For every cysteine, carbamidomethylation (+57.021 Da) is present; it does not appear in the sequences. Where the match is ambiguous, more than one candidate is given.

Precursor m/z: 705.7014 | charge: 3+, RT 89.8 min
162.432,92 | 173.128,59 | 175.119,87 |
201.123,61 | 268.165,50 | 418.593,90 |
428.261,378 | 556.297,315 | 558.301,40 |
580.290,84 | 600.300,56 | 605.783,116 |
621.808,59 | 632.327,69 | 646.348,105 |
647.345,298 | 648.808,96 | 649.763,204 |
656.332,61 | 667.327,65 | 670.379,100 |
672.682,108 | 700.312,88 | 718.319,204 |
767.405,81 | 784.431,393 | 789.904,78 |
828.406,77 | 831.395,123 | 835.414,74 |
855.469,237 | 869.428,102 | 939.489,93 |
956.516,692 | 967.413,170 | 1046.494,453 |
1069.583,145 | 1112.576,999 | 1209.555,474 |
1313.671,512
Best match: KACADATLSQITANIEPVGR
How sure: high, 90%
Mods: only the fixed ones | Calculated monoisotopic mass: 2114.0790 Da
Peak labels:
- 173.13: int LS-CO
- 175.12: y1
- 201.12: int LS
- 428.26: y4
- 580.29: b11^2
- 621.81: b12-H2O^2
- 670.38: y6
- 700.31: b7-H2O
- 718.32: b7
- 767.41: y7-NH3
- 784.43: y7
- 831.40: b8
- 835.41: b16-H2O^2
- 855.47: y8
- 939.49: y9-NH3
- 956.52: y9
- 1046.49: b10

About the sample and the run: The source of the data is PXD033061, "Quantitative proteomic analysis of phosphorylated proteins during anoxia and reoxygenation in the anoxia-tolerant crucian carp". Species sampled: Carassius carassius. The peptides come from proteins digested with trypsin. Instrument: Q Exactive.